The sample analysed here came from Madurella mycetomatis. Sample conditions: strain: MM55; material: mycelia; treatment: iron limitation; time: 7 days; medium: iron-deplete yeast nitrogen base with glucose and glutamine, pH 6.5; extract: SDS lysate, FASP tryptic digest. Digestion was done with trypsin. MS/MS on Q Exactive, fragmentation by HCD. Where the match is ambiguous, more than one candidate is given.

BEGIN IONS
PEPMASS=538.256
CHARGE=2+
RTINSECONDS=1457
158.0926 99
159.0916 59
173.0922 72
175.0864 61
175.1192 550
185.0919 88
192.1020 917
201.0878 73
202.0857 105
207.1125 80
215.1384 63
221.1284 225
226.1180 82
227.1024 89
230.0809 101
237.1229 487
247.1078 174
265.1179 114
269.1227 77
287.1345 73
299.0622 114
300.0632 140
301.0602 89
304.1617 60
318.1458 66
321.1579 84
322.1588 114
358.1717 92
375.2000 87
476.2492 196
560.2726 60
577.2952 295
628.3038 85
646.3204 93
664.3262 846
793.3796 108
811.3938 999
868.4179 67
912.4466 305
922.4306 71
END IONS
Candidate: YTFSTTAER
Estimated probability: 0.99
Modified residues: none
Formula: C47H70N12O17
Monoisotopic mass: 1074.4982 Da
Cleavages seen: 8 of 8
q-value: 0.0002
Protein match: Actin (MMYC01_205364, A0A175W1E5)
Measured neutral mass: 1074.497 Da
Labelled peaks:
y1-NH3: 158.0926
internal-TA: 173.0922
y1: 175.1192
internal-AE: 201.0878
a2: 237.1229
b2-H2O: 247.1078
b2: 265.1179
y2-NH3: 287.1345
y2: 304.1617
y3-NH3: 358.1717
y3: 375.2000
y4: 476.2492
y5-NH3: 560.2726
y5: 577.2952
y6-H2O: 646.3204
y6: 664.3262
y7-H2O: 793.3796
y7: 811.3938
y8: 912.4466